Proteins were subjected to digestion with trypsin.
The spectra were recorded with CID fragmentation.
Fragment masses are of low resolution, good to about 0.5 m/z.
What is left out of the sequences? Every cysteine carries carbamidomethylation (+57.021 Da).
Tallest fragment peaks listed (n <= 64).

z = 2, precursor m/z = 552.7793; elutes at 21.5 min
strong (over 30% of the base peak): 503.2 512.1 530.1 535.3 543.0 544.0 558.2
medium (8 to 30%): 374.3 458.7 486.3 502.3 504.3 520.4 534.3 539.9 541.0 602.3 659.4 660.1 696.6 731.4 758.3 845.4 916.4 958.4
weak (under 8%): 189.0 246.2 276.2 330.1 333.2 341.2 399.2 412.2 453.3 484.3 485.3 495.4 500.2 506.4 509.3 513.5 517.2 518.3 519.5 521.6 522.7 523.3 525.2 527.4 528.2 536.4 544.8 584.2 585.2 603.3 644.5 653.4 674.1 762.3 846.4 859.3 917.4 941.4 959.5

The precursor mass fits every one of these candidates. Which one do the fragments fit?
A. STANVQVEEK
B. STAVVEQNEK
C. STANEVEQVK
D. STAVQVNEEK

Answer: C

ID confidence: near certain
Marked peaks: y2 246.2, y4 503.2, y5 602.3, y6 731.4, y7 845.4, y8 916.4, y8++ 458.7, y9++ 509.3, b2 189.0, b8 859.3, b9 958.4, b9-NH3 941.4, y3 or b4 374.3, y4-NH3 or b5-NH3 486.3, precursor-H2O++ 544.0, y4 13C 504.3, y5 13C 603.3, y7 13C 846.4, y8 13C 917.4, b9 13C 959.5